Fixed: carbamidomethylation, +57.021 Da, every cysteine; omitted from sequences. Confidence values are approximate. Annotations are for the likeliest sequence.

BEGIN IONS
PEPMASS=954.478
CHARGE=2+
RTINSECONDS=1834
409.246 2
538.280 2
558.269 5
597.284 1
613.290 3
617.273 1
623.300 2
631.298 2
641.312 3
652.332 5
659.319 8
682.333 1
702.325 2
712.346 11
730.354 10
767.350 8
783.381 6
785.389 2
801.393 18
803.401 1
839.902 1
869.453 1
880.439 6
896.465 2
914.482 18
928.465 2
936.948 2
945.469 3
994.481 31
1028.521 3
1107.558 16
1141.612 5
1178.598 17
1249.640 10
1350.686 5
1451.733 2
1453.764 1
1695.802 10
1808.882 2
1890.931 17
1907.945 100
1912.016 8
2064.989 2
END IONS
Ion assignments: 409.246: y3 | 538.280: y4 | 558.269: b5 | 641.312: b6-H2O | 652.332: y5 | 659.319: b6 | 712.346: b7-H2O | 730.354: b7 | 767.350: y6 | 783.381: b8-H2O | 801.393: b8 | 839.902: y15-NH3^2 | 880.439: y7 | 896.465: b9-H2O | 914.482: b9 | 945.469: precursor-H2O^2 | 994.481: y8 | 1028.521: b10 | 1107.558: y9 | 1141.612: b11 | 1178.598: y10 | 1249.640: y11 | 1350.686: y12 | 1451.733: y13 | 1695.802: y15 | 1808.882: y16 | 1907.945: precursor
Suggested sequence: VIEDTTAAINLDNEYVK - 99%
Mods: none
Molecular formula: C83H134N20O31
Bond coverage: 13 of 16
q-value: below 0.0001
Residues the ladder does not order: E3-D4, Y15-K17

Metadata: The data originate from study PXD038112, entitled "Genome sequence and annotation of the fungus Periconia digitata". The sample is from Periconia digitata. The sample: strain: Y3 (CNCM I-4278); material: mycelium. Digestion enzyme: trypsin. The spectra were recorded on timsTOF Pro.